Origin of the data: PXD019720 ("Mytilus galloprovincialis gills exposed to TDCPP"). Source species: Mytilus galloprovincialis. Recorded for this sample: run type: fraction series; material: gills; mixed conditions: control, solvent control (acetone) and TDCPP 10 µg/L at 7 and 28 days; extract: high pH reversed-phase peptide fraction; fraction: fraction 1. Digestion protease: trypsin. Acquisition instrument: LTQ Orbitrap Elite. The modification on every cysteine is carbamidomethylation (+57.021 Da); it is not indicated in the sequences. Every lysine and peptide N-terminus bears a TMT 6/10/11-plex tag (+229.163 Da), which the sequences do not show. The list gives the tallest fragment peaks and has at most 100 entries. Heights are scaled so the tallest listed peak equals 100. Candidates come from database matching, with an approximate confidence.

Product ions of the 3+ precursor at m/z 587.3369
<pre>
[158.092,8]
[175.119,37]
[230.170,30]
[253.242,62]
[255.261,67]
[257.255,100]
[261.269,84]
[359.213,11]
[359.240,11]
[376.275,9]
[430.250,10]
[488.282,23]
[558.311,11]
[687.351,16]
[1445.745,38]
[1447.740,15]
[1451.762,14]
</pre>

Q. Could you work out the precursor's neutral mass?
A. From (m/z − 1.00728) × 3 we get 1758.989 Da.

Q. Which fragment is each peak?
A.
175.119	y1
230.170	intact tag
488.282	y4
687.351	b4
359.213	b1
359.240	y3
558.311	b3
430.250	b2
158.092	y1-NH3

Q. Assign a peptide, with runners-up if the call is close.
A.
1. EAQEIKDEAIR (high)